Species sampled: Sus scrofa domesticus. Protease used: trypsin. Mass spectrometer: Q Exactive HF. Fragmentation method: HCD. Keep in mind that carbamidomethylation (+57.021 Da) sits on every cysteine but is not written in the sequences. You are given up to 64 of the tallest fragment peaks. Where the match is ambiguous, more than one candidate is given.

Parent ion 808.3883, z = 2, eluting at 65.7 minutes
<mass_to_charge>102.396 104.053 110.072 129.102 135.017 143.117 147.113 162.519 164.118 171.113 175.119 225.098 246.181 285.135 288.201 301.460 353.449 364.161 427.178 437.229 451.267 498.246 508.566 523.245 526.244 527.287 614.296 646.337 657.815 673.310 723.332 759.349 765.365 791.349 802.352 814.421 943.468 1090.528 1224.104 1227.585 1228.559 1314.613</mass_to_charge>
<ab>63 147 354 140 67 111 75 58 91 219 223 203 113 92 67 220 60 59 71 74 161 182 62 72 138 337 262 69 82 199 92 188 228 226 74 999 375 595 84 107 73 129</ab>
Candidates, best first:
1. VAMSHFEPHEYIR, very strong, 99%
Modified residues: none | Chemical formula: C73H106N20O20S | Calculated mass: 1614.7613 Da | Precursor error: +0.5 ppm | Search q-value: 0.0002 | Residues the ladder does not order: V1-A2, P8-E10
Identified fragments: y(6) = 814.421, y(8) = 1090.528, y(7) = 943.468, Imm-H = 110.072, y(9)^2 = 614.296, y(1) = 175.119, b(2) = 171.113, internal SH = 225.098, b(6) = 673.310, a(5) = 498.246, y(3) = 451.267, Imm-M = 104.053, b(5) = 526.244, y(10) = 1314.613, a(2) = 143.117, y(9) = 1227.585, y(11)^2 = 723.332, internal HF = 285.135, y(10)^2 = 657.815, b(7) = 802.352, y(2) = 288.201, internal EPH = 364.161